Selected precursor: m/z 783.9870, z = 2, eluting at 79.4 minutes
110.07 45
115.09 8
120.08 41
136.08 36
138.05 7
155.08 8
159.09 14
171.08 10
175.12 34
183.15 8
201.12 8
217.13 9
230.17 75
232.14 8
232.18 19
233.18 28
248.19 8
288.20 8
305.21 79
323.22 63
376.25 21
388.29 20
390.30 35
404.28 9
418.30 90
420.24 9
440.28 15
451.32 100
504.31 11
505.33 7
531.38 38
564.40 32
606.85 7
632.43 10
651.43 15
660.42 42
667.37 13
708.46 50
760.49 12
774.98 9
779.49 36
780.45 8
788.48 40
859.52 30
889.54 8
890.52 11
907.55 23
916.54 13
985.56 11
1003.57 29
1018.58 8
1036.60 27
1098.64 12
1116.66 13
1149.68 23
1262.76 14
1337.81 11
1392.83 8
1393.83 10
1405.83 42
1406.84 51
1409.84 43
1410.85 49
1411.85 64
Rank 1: [+304.2071]-LLEQAGSLK[+304.2071]
Assignment confidence: almost certain
Modifications: a TMTpro tag on the N-terminus and a TMTpro tag on K9
Elemental formula: C58[13C]14H125N13[15N]4O20
Monoisotopic mass: 1565.9638 Da
Bond coverage: 8 of 8
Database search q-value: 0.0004
From protein: Lambda-crystallin homolog (CRYL1, Q9Y2S2)
Position in protein: 55-63
Protein's organism: Homo sapiens
Precursor neutral mass: 1565.959 Da
Residues whose order the peaks leave open: none
Fragment annotation:
internal-SL 201.12
tag ion 305.21
a1 390.30
b1 418.30
y1 451.32
b2 531.38
y2 564.40
a3 632.43
y3 651.43
b3 660.42
y4 708.46
a4 760.49
precursor-H2O 2+ 774.98
y5 779.49
b4 788.48
b5 859.52
y6-H2O 889.54
y6-NH3 890.52
y6 907.55
b6 916.54
b7-H2O 985.56
b7 1003.57
y7-H2O 1018.58
y7 1036.60
b8-H2O 1098.64
b8 1116.66
y8 1149.68

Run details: Material from Homo sapiens was analysed. The proteins were cleaved with trypsin. Spectra were recorded on Orbitrap Exploris 480 using HCD fragmentation.